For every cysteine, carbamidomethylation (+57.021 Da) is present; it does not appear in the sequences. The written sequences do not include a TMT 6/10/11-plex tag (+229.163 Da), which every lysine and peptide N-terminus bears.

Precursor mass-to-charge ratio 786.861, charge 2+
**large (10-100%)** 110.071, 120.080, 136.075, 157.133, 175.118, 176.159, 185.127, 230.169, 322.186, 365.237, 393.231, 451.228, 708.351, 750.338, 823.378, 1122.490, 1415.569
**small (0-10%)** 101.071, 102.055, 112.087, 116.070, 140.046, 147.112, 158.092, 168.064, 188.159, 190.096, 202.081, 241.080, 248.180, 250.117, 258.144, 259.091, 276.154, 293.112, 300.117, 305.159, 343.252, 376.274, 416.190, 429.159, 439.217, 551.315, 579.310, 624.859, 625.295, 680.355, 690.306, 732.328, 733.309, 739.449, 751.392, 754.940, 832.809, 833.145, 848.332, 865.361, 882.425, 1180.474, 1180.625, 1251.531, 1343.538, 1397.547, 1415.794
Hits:
* YWEDPSDEFR, probability 99%
PTMs: only the fixed ones; Molecular formula: C69[13C]4H98N15[15N]O23; Bonds covered: 7 of 9; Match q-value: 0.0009; From protein: Uncharacterized protein (NEMVEDRAFT_v1g190388, A7SJC7); Position in protein: 272-281; Species: Nematostella vectensis; Precursor neutral mass: 1571.707 Da; Residues the ladder does not order: P5-D7
Ion assignments:
102.06 → Imm-E
112.09 → Imm-R-NH3
120.08 → Imm-F
136.08 → Imm-Y
158.09 → y1-NH3
175.12 → y1
230.17 → intact tag
300.12 → int. DPS
305.16 → y2-NH3
322.19 → y2
365.24 → a1
393.23 → b1
429.16 → int. EDPS
451.23 → y3
551.32 → a2
579.31 → b2
680.36 → a3
708.35 → b3
732.33 → y6-H2O
733.31 → y6-NH3
750.34 → y6
823.38 → b4
848.33 → y7-NH3
865.36 → y7
1122.49 → b7
1180.47 → y9
1251.53 → b8

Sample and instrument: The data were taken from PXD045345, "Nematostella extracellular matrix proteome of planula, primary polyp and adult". Sample organism: Nematostella vectensis. Experimental condition: material: decellularized mesoglea (extracellular matrix). Cleaved with trypsin. Instrument of acquisition: Q Exactive.